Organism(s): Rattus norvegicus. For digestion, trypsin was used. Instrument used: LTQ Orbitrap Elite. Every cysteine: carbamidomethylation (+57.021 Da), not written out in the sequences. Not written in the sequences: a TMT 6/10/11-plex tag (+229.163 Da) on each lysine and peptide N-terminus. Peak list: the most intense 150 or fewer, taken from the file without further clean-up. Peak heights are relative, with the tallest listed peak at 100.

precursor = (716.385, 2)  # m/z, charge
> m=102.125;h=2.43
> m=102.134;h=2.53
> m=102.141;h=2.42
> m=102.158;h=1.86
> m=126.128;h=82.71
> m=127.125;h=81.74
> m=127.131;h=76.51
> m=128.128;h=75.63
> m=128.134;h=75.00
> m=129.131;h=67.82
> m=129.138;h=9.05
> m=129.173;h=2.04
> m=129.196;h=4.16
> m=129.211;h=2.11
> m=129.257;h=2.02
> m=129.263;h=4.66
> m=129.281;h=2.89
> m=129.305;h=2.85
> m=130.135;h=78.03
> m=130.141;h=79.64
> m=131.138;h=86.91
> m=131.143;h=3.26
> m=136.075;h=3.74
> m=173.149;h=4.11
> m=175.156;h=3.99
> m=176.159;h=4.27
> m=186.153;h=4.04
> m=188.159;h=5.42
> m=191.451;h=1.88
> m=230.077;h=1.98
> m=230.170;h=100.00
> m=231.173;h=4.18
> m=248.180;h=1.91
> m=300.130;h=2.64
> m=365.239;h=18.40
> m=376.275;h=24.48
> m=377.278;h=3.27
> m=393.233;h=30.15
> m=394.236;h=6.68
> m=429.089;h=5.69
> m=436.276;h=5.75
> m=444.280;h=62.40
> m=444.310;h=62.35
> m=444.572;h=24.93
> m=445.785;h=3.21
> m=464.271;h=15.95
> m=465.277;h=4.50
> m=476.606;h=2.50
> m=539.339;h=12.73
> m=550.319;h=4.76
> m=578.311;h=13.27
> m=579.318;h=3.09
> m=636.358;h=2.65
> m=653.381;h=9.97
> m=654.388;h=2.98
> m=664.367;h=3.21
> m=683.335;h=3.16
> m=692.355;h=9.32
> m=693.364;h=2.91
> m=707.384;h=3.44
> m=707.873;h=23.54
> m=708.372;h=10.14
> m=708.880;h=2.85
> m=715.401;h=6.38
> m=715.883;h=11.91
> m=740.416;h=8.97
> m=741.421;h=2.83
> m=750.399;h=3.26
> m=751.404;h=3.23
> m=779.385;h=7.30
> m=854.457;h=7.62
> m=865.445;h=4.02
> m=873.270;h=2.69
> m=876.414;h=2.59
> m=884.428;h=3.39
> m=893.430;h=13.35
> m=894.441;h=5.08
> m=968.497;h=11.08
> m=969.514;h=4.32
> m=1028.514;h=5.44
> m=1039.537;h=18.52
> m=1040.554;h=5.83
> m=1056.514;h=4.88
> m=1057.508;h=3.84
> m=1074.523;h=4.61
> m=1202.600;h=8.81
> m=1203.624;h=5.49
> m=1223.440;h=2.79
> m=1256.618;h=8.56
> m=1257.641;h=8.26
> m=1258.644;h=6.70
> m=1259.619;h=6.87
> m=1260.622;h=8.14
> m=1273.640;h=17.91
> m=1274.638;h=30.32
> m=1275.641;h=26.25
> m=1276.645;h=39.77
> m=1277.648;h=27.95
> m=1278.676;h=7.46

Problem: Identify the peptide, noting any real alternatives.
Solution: YANNSNYK 0.99

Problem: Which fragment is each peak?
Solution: whole tag (230.17), reporter (131.14), reporter (126.13), reporter (127.13), reporter (130.14), reporter (130.14), reporter (127.13), reporter (128.13), reporter (128.13), reporter (129.13), b1 (393.23), y1 (376.28), precursor-17^2+ (707.87), y7 (1039.54), a1 (365.24), b2 (464.27), b6 (893.43), b3 (578.31), y2 (539.34), y6 (968.50), precursor-17^2+ 13C (708.37), y3 (653.38), b4 (692.36), reporter (129.14), y4 (740.42), y5 (854.46), b5 (779.39), b1 13C (394.24), a2 (436.28), b6 13C (894.44), a3 (550.32), b2 13C (465.28), whole tag 13C (231.17), Y immonium (136.08), precursor-18^2+ (707.38), y1 13C (377.28), reporter (131.14), b3 13C (579.32), y3 13C (654.39), b4 13C (693.36), y4 13C (741.42), y3-17 (636.36), internal-ANN (300.13)

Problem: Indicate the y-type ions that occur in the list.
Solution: y1, y2, y3, y4, y5, y6 and y7.

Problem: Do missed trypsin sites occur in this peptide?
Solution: Missed sites: 0.

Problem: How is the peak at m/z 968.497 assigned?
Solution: What appears at m/z 968.497 is y6, namely the last 6 residues (NNSNYK), charge 1+.